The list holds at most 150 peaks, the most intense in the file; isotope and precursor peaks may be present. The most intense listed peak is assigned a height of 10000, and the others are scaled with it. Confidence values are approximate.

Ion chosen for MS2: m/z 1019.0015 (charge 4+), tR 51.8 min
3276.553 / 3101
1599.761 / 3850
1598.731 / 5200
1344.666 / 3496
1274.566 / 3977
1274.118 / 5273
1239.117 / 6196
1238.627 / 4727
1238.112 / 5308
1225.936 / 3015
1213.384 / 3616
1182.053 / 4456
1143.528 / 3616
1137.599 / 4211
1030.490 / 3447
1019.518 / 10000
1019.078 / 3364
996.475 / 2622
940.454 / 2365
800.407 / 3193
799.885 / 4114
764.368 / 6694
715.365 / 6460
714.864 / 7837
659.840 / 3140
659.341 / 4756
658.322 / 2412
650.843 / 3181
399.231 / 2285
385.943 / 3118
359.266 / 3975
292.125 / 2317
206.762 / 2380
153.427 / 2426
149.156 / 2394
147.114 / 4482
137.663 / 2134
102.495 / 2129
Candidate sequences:
1. LGVEPERVEQYQVAIDEYDKIPDMIDQFM[+15.9949]DMVLK: 25%
2. LGVEPERVEQYQVAIDEYDKIPDM[+15.9949]IDQFMDMVLK: 20%
3. LGVEPERVEQYQVAIDEYDKIPDMIDQFMDM[+15.9949]VLK: 10%
Positional isomers that this scan does not fully resolve.
Marked peaks for the leading candidate: {"147.114": "y1+", "359.266": "y3+", "1598.731": "y13+", "799.885": "y13++", "399.231": "b4+", "1137.599": "b10+", "650.843": "b11++", "714.864": "b12++", "1238.112": "b21++", "715.365": "b12++ 13C"}

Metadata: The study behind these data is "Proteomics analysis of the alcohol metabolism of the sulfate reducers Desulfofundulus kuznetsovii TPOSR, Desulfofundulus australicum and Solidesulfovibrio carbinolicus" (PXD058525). Sample details: material: cells; genotype: wild type; treatment: electron donor: ethanol; dose: 20 mM; medium: sulfate basal medium with cobalt and vitamin B12; time: mid-exponential phase. Enzymatic digestion was performed using trypsin. Acquisition: HCD on Orbitrap Exploris 480.